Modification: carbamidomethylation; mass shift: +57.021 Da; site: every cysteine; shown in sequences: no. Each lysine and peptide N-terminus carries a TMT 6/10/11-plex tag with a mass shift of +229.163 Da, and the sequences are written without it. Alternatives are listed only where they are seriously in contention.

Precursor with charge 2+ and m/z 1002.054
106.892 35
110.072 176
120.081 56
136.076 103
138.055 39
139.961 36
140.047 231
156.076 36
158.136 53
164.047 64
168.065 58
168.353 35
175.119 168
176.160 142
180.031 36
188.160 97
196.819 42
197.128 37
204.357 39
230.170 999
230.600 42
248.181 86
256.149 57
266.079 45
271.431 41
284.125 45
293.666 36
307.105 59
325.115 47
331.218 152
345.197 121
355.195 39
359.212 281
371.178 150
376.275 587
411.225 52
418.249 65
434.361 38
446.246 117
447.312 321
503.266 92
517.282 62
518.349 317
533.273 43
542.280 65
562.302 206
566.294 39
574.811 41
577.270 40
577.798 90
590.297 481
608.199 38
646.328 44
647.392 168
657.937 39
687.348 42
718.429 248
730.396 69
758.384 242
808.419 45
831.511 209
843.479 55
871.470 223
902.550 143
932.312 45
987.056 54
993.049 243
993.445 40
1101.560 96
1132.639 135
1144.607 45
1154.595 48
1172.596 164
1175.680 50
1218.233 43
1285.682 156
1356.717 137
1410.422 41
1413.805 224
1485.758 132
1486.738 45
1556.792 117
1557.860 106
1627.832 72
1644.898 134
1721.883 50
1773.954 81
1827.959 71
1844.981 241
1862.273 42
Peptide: Q(deam)SGSPALETALAEAAK
How sure: high
Modified residues: deamidation on Q1; Molecular formula: C81[13C]8H149N19[15N]2O30; Calculated monoisotopic mass: 2002.0988 Da; Intensity explained: 65%; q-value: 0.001; Protein: VWFA domain-containing protein (NEMVEDRAFT_v1g207953, A7S7E3); Protein positions: 380-395; Taxon: Nematostella vectensis; Observed mass: 2002.093 Da; Order not fixed by the main ion series: E8-T9
Ion assignments: {"intact tag": 230.17, "a1": 331.22, "b1": 359.21, "y1": 376.28, "int. PALE": 411.23, "a2": 418.25, "b2": 446.25, "y2": 447.31, "b3": 503.27, "y3": 518.35, "a4": 562.30, "b4": 590.30, "y4": 647.39, "b5": 687.35, "y5": 718.43, "a6": 730.40, "b6": 758.38, "y6": 831.51, "a7": 843.48, "b7": 871.47, "y7": 902.55, "p-18^2": 993.05, "b9": 1101.56, "y9": 1132.64, "a10": 1144.61, "b10-18": 1154.60, "b10": 1172.60, "b11": 1285.68, "b12": 1356.72, "y12": 1413.81, "b13": 1485.76, "b14": 1556.79, "y14": 1557.86, "b15": 1627.83, "y15": 1644.90}

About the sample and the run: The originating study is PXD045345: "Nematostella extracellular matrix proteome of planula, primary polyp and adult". Sample species: Nematostella vectensis. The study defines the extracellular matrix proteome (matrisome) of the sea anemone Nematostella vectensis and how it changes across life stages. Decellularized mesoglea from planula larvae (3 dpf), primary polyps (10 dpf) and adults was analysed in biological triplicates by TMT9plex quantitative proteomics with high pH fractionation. Experimental condition: material: decellularized mesoglea (extracellular matrix). Proteins were subjected to digestion with trypsin. Acquired on Q Exactive.